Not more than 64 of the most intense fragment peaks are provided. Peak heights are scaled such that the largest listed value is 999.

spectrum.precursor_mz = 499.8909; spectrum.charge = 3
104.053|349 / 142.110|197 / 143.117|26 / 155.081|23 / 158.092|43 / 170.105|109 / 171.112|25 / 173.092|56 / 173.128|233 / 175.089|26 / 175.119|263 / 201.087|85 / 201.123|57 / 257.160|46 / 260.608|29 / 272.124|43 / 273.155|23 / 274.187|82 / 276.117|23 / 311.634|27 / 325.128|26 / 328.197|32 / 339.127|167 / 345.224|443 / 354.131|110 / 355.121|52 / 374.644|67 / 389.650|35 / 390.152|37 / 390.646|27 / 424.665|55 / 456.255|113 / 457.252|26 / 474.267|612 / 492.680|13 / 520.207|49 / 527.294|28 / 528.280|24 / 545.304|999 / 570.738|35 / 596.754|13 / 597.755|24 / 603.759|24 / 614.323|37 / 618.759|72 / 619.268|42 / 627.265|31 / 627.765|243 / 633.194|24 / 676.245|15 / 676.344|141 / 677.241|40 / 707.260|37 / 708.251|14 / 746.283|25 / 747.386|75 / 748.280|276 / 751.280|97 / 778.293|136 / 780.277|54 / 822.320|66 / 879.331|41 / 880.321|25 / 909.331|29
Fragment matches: y5 545.30 | y4 474.27 | y3 345.22 | M immonium 104.05 | y1 175.12 | a2 173.13 | y6 676.34 | y4-H2O 456.26 | b7 751.28 | AE internal 201.09 | y2 274.19 | y7 747.39 | b8 822.32 | b2 201.12 | AE-CO internal 173.09 | y2-NH3 257.16 | AEA internal 272.12 | y1-NH3 158.09 | y3-NH3 328.20 | y5-H2O 527.29 | LG-CO internal 143.12 | LG internal 171.11 | y5-NH3 528.28 | y5²⁺ 273.16
Candidate: SLGTPLEAMAEAVR plus an iron(III) ion in place of three protons (+52.911 Da), site not determined
Posterior probability: 0.90

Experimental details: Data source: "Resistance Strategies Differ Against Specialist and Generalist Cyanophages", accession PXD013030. Recorded for this sample: organism: Synechococcus; treatment: cyanophage infection. Protease for the digest: trypsin. MS2 spectra: HCD, acquired on Q Exactive.